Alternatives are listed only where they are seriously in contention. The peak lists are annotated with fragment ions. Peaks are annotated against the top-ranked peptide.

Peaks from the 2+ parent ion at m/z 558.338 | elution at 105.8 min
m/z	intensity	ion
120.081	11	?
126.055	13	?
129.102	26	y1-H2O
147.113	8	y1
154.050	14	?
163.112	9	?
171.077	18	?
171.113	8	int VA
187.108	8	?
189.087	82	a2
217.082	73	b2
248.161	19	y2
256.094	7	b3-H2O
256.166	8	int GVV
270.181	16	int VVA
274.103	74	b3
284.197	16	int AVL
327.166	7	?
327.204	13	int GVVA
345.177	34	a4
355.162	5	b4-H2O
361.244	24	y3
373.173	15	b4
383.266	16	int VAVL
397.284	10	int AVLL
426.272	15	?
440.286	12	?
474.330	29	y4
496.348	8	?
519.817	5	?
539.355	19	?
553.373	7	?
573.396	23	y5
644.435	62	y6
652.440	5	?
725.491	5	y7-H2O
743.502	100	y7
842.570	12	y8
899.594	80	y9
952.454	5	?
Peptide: SEGVVAVLLTK, 0.99
Molecular formula: C50H90N12O16; Explained intensity: 83%; Bond coverage: 9 of 10; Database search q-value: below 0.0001; Species: Homo sapiens; Neutral mass: 1114.661 Da; Stretches of unproven order: S1-E2

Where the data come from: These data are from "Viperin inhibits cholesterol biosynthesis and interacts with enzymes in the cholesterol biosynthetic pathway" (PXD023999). The sample comes from Homo sapiens. The study asks how the antiviral protein viperin affects cholesterol biosynthesis and which proteins it binds. FLAG-tagged viperin or empty vector was expressed in HEK293T cells, and anti-FLAG immunoprecipitates were analysed by label-free proteomics in triplicate to define the viperin interactome. Proteolysis: trypsin. Instrument used: Orbitrap Fusion. Fragmentation used: HCD.